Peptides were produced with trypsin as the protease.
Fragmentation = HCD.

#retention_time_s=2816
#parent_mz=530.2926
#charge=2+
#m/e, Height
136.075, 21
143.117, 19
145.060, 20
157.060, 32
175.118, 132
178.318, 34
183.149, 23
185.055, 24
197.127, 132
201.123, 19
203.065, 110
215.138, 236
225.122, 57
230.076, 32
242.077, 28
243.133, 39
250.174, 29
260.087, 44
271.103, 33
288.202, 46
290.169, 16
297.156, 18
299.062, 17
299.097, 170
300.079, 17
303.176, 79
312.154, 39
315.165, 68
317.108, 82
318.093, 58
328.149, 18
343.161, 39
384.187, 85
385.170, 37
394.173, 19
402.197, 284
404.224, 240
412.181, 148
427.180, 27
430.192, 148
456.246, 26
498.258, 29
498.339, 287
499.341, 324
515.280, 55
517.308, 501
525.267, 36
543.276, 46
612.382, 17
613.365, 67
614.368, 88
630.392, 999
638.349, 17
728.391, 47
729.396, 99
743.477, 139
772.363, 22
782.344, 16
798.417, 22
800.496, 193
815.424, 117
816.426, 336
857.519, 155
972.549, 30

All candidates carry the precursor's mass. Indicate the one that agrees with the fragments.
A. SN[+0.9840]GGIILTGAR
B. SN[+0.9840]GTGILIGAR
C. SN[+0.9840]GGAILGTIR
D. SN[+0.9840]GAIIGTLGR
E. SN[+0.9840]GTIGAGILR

(A)
How many b and y ions does each candidate match? 14 for A, 7 for B, 9 for C, 6 for D and 7 for E.

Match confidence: confident, 99%
Ion assignments: 175.12: y1+, 303.18: y3+, 404.22: y4+, 517.31: y5+, 630.39: y6+, 743.48: y7+, 800.50: y8+, 857.52: y9+, 972.55: y10+, 203.07: b2+, 260.09: b3+, 317.11: b4+, 430.19: b5+, 543.28: b6+, 612.38: y6-H2O+, 613.37: y6-NH3+, 185.06: b2-H2O+, 242.08: b3-H2O+, 299.10: b4-H2O+, 300.08: b4-NH3+, 412.18: b5-H2O+, 525.27: b6-H2O+, 638.35: b7-H2O+, 402.20: a5+, 515.28: a6+, 197.13: int LT-H2O, 215.14: int LT, 230.08: int N[+0.9840]GG, 343.16: int N[+0.9840]GGI